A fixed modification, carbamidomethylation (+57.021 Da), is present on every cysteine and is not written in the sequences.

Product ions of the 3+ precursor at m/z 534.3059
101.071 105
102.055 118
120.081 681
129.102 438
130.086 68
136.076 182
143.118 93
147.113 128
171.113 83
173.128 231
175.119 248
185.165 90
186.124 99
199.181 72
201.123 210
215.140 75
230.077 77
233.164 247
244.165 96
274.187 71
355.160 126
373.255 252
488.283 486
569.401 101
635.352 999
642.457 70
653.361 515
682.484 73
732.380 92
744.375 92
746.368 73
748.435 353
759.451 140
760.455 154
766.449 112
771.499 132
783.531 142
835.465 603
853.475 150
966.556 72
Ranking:
  LGKPAADISLFDVVR: very high, 99%
PTMs: none
Elemental formula: C73H121N19O21
Calculated monoisotopic mass: 1599.8984 Da
Share of listed intensity explained: 66%
Bonds covered: 9 of 14
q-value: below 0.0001
Neutral mass: 1599.896 Da
Residues the ladder does not order: L1-G2, K3-D7
Fragment annotation: 120.081 = imm(F) | 143.118 = a(2) | 171.113 = b(2) | 173.128 = internal IS-CO | 175.119 = y(1) | 186.124 = internal GK | 201.123 = internal IS | 274.187 = y(2) | 355.160 = internal PAAD | 373.255 = y(3) | 488.283 = y(4) | 635.352 = y(5) | 653.361 = b(7) | 748.435 = y(6) | 766.449 = b(8) | 835.465 = y(7) | 853.475 = b(9) | 966.556 = b(10)

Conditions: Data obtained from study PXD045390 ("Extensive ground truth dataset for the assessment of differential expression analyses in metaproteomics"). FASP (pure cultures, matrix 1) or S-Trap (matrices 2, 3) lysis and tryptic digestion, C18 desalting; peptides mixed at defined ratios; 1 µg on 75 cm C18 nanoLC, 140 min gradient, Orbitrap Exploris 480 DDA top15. Proteolysis: trypsin. Instrument used: Orbitrap Exploris 480. Fragmentation used: HCD.